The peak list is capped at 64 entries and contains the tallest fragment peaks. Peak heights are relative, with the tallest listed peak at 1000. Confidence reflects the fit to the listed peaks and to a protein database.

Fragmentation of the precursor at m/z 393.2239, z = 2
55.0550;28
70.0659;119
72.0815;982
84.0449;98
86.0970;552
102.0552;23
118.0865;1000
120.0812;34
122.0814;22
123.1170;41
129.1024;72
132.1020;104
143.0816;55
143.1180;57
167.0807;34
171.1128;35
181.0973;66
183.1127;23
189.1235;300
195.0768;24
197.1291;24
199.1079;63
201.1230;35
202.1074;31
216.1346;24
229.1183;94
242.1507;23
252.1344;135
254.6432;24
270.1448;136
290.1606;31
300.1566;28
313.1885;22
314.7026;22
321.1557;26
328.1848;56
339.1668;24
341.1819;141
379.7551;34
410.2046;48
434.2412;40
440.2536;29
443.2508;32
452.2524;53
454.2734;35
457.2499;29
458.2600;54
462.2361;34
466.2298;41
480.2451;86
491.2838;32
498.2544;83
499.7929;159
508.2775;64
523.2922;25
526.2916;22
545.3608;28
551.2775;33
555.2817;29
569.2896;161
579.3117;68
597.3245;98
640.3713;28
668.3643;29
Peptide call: LDVPTAAV, very strong
Mods: none | Molecular formula: C35H60N8O12 | Theoretical neutral mass: 784.4331 Da | Matched intensity: 70% | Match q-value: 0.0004 | Source protein: Gamma-interferon-inducible lysosomal thiol reductase (IFI30, P13284) | Location: 17-24 | Protein's organism: Homo sapiens | Order taken from the database: L1-D2, P4-T5
Peak assignments: y1 = 118.0865 | y2 = 189.1235 | y5 = 458.2600 | b2 = 229.1183 | b3 = 328.1848 | b5 = 526.2916 | b6 = 597.3245 | b7 = 668.3643 | y2-H2O = 171.1128 | y3-H2O = 242.1507 | y5-H2O = 440.2536 | b5-H2O = 508.2775 | b6-H2O = 579.3117 | a2 = 201.1230 | a7 = 640.3713 | internal AA = 143.0816 | internal PT-H2O = 181.0973 | internal VP = 197.1291 | internal PT = 199.1079 | internal PTA-H2O = 252.1344 | internal PTA = 270.1448 | internal PTAA = 341.1819 | immonium P = 70.0659 | immonium V = 72.0815 | immonium L/I = 86.0970

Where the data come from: The material is from Homo sapiens. Experimental condition: strain: HMy2.C1R transfected with HLA-B*40:02; material: B lymphoblastoid cells; extract: HLA class I-bound peptides (W6/32 immunoaffinity, acid elution). The peptides were analyzed without enzymatic digestion. Fragmentation: HCD; instrument: Q Exactive.